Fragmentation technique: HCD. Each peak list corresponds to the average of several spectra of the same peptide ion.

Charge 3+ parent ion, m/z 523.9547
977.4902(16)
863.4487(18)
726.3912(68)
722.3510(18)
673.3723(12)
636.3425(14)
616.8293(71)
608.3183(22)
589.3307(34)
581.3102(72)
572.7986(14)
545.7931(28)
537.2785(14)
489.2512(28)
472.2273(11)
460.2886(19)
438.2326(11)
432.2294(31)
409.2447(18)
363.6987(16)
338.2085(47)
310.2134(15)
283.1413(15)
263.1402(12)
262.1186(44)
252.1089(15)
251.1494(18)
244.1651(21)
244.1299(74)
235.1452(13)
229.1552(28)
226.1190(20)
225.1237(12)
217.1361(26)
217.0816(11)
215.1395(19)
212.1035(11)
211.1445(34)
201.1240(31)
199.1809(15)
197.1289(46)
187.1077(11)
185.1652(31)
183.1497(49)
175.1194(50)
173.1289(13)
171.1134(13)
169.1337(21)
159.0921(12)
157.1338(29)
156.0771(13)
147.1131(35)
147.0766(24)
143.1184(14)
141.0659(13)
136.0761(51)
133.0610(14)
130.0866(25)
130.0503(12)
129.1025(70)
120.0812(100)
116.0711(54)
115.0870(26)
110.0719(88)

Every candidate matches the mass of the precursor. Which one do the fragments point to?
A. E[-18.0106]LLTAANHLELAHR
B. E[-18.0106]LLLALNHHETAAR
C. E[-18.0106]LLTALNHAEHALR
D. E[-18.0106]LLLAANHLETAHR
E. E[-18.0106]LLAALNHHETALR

Which one? E, E[-18.0106]LLAALNHHETALR. Matched b and y ions stand at 7 for A, 5 for B, 5 for C, 11 for D and 16 for E.

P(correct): 0.99
Identified fragments: 110.07 immonium H, 175.12 y_1, 197.13 a_2, 225.12 b_2, 252.11 int NH, 310.21 a_3, 338.21 b_3, 363.70 y_6(2+), 409.24 b_4, 432.23 y_7(2+), 460.29 y_4, 489.25 y_8(2+), 537.28 y_9-NH3(2+), 545.79 y_9(2+), 572.80 y_10-NH3(2+), 581.31 y_10(2+), 589.33 y_5, 608.32 y_11-NH3(2+), 616.83 y_11(2+), 673.37 y_12(2+), 726.39 y_6, 863.45 y_7, 977.49 y_8